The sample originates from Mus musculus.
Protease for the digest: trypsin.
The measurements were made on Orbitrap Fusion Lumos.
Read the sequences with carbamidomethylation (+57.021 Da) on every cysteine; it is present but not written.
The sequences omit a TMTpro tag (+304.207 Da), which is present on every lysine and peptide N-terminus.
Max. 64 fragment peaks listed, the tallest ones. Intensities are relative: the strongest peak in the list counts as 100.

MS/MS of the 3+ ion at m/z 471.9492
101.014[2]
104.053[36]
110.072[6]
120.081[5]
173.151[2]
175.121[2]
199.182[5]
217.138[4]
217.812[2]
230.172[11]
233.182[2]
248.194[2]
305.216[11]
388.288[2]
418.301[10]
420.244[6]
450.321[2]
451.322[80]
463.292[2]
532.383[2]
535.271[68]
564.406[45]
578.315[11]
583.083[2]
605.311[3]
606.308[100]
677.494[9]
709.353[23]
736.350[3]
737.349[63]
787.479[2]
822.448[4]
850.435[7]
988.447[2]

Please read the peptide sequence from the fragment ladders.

The precursor has m/z 471.9492 and charge 3+, which gives a neutral mass of 1412.826 Da.

From a start of water plus a proton (19.018), the y ions read from the C-terminal end:
y1 451.322: +432.304 = K(+304.21)
y2 564.406: +113.084 = L/I
y3 677.494: +113.088 = L/I
Step from the last y ion to MH+: 736.34 = a stretch that the mass alone does not identify

b ladder as read from the N-terminus, with a proton (1.007) as the base:
b1 420.244: +419.237 = D with the terminal +304.21
b2 535.271: +115.027 = D
b3 606.308: +71.037 = A
b4 737.349: +131.041 = M
b5 850.435: +113.086 = L/I
The gap from the last b ion to the whole peptide (MH+, less water) is 545.39, which corresponds to possibly K(+304.21) + L/I

Peptide matched to the spectrum: DDAMLLK, computed mass 1412.819 Da. The masses do not tell L from I, so that choice is not read from the ladders.

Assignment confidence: firm, 99%
Interpreted peaks:
mz,ion
104.053,Imm-M
305.216,intact tag
420.244,b1
451.322,y1
535.271,b2
564.406,y2
578.315,a3
606.308,b3
677.494,y3
709.353,a4
737.349,b4
850.435,b5